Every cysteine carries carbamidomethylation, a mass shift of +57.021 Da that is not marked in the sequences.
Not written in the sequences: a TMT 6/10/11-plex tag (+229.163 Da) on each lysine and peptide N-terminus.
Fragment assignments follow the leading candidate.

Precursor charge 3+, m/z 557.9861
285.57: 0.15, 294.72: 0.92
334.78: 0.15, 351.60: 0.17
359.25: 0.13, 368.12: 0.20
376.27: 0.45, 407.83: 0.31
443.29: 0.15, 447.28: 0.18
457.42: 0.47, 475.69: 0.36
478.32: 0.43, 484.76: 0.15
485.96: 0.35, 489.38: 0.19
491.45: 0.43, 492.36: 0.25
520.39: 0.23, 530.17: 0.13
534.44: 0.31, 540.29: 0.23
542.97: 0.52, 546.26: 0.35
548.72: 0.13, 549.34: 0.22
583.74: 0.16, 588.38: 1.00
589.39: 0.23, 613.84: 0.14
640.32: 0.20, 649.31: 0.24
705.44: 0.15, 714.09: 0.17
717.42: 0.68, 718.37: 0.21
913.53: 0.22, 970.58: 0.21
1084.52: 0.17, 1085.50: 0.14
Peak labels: 294.72 -> y3^2+; 359.25 -> y1-17 or b4^2+; 376.27 -> y1; 407.83 -> b5^2+; 457.42 -> b6^2+; 478.32 -> y7^2+; 485.96 -> b7^2+; 491.45 -> y2; 542.97 -> b8^2+; 588.38 -> y3; 589.39 -> y3 13C; 649.31 -> b10^2+; 717.42 -> b4; 718.37 -> b4 13C; 913.53 -> b6; 970.58 -> b7; 1084.52 -> b8; 1085.50 -> b8 13C
Match: ITW(ox)APVGNPDK (confidence 70%) or anything else (confidence 30%)
Observed mass: 1670.936 Da

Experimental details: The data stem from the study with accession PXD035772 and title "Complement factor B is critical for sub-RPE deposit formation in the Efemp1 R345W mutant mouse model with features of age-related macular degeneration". Sample from Mus musculus. Enzyme used for proteolysis: trypsin. Recorded with CID fragmentation (instrument: Orbitrap Fusion Lumos). The fragment scans are low resolution (about ±0.5 m/z).